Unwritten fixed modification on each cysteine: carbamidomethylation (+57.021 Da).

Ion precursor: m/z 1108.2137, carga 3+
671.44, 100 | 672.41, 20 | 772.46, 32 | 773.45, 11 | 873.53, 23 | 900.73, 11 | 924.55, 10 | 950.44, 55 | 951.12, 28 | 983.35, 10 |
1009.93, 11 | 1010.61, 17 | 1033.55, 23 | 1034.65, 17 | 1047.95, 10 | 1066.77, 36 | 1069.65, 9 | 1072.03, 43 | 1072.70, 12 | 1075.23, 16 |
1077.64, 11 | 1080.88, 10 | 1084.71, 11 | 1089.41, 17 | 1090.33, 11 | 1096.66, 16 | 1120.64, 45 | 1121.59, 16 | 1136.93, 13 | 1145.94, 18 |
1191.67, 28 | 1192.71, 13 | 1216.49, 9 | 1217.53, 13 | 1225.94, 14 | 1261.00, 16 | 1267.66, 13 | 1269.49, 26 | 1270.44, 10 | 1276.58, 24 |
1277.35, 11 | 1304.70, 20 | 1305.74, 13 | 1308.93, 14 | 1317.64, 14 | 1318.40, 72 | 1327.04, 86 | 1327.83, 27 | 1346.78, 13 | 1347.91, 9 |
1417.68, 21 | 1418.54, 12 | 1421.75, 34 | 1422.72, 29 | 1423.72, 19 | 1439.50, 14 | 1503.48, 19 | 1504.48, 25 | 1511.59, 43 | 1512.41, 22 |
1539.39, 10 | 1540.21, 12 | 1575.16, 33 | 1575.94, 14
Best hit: SAVLISSKPGCFVAGADINMLASCTTPQEAAR
Confidence in the match: confident
Mods: only the fixed ones
Formula: C140H232N40O47S3
Calculated monoisotopic mass: 3321.6156 Da
Precursor mass error: +1.1 ppm
Matched intensity: 45%
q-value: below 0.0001
Observed mass: 3321.619 Da
Assignments: 671.44 (y6), 1327.04 (b26++), 1120.64 (y10), 1066.77 (b21++), 1575.16 (b31++), 772.46 (y7), 1191.67 (y11), 1269.49 (y24++), 1033.55 (y9), 873.53 (y8), 1417.68 (b14 or y13-H2O), 672.41 (y6 isotope), 1304.70 (y12), 1145.94 (b23++), 1034.65 (y9 isotope), 1121.59 (y10 isotope), 1439.50 (b28++), 1225.94 (b24++), 1346.78 (b13), 1192.71 (y11 isotope), 1305.74 (y12 isotope), 1072.70 (a11), 1539.39 (b30++), 1347.91 (b13 isotope)

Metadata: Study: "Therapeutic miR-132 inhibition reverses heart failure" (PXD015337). The origin of the sample is Rattus norvegicus. The digestion used trypsin. Instrument of acquisition: Orbitrap Fusion Lumos. Expect fragment mass errors of up to 0.5 m/z.